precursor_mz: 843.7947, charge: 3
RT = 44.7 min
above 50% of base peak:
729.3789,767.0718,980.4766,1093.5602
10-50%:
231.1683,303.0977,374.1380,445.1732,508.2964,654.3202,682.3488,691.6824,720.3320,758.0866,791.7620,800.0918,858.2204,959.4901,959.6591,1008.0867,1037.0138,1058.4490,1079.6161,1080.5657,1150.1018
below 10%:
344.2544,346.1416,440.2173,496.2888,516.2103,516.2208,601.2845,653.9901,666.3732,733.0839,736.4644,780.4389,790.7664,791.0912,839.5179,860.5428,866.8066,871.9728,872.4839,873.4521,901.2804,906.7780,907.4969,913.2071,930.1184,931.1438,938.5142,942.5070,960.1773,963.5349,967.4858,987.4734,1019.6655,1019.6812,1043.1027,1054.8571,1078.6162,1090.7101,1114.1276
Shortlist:
1. [+42.0106]-MEAAAGERAEPGNLAGVRHIILVL, 90%
Formula: C110H185N33O33S
Theoretical neutral mass: 2528.3533 Da
Bond coverage: 11 of 23
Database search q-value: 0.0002
From protein: Cytosolic Fe-S cluster assembly factor NUBP2 (Nubp2, Q9R061)
Residues: 1-24
Residues whose order the peaks leave open: M1-E2, G6-E10, P11-L14, G16-H19, V23-L24
Identified fragments:
1093.56 b21^2
980.48 b19^2
445.17 b4
1150.10 b22^2
1037.01 b20^2
374.14 b3
1058.45 b10
303.10 b2
720.33 b14^2
231.17 y2
1019.67 y9
1078.62 y21^2
1043.10 y20^2
1090.71 y10
516.21 b5
346.14 a3
1114.13 y22^2
344.25 y3
736.46 y14^2

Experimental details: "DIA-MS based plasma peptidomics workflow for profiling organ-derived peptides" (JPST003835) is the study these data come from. The specimen is from Mus musculus. Sample details: material: kidney; extract: endogenous peptide extract. The spectra come from peptides that were not subjected to protease digestion. The mass spectrometer was timsTOF HT.